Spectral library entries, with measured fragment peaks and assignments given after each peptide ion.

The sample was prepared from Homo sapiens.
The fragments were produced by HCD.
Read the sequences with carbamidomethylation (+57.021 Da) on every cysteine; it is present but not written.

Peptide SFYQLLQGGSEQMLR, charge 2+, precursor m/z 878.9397
110.072 : 3
119.050 : 3
120.082 : 28 [immonium F]
129.067 : 3
129.103 : 7
130.087 : 4
136.076 : 87 [immonium Y]
147.113 : 4
175.119 : 45 [y1]
181.097 : 23
185.165 : 6
195.994 : 4
199.182 : 6 [int(LL-CO)]
201.124 : 9
207.113 : 58 [a2]
213.994 : 4
219.114 : 5
225.124 : 5
227.176 : 5 [int(LL)]
235.108 : 26 [b2]
242.150 : 22 [int(QL)]
253.918 : 4
283.144 : 9
288.203 : 12 [y2]
292.130 : 98 [int(YQ)]
294.178 : 5
303.168 : 5
310.013 : 5
313.029 : 6
316.994 : 5
353.146 : 7
363.136 : 8
380.161 : 10 [b3-H2O]
388.180 : 5
394.177 : 6
398.174 : 20 [b3]
405.211 : 17 [int(YQL)]
415.196 : 6
419.242 : 11 [y3]
438.204 : 7
522.967 : 5
526.227 : 7 [b4]
530.272 : 8 [y4-NH3]
547.302 : 28 [y4]
594.299 : 6
621.301 : 10 [b5-H2O]
639.317 : 11 [b5]
676.347 : 10 [y5]
719.982 : 6
742.801 : 6
763.370 : 8 [y6]
820.398 : 37 [y7]
987.468 : 11 [y9-H2O]
988.459 : 53 [y9-NH3]
1005.479 : 100 [y9]
1059.485 : 7
1083.518 : 9
1118.568 : 89 [y10]
1231.651 : 26 [y11]
1232.634 : 20
1335.188 : 7
1631.951 : 7
Assignment confidence: almost certain, 99%